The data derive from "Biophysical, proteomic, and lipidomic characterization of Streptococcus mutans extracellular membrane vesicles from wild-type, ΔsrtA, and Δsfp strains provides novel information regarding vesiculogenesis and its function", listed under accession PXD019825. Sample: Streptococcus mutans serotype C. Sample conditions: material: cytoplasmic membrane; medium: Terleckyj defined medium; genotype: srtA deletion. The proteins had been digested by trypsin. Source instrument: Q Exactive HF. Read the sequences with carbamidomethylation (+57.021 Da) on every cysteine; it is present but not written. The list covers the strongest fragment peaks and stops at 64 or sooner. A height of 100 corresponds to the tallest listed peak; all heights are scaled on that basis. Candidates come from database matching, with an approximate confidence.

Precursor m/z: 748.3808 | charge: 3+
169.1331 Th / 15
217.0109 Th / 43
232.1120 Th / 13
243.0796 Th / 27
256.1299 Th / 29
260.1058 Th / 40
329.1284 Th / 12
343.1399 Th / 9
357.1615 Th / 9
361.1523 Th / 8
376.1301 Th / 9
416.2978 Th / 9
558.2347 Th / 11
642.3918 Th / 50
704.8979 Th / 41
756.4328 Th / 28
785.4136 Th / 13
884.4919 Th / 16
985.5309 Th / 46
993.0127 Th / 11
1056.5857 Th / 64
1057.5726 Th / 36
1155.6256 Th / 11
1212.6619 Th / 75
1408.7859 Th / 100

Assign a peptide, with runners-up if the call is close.
VCSLNTCPVGVATQNPELRK
Match probability: 0.99
Lower-ranked matches: none

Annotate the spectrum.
{"416.2978": "y3", "642.3918": "y5", "756.4328": "y6", "884.4919": "y7", "985.5309": "y8", "1056.5857": "y9", "1212.6619": "y11", "1408.7859": "y13", "704.8979": "y13 2+", "260.1058": "b2", "329.1284": "b3-H2O", "232.1120": "a2", "343.1399": "internal-CSL-H2O", "361.1523": "internal-CSL", "376.1301": "internal-NTC"}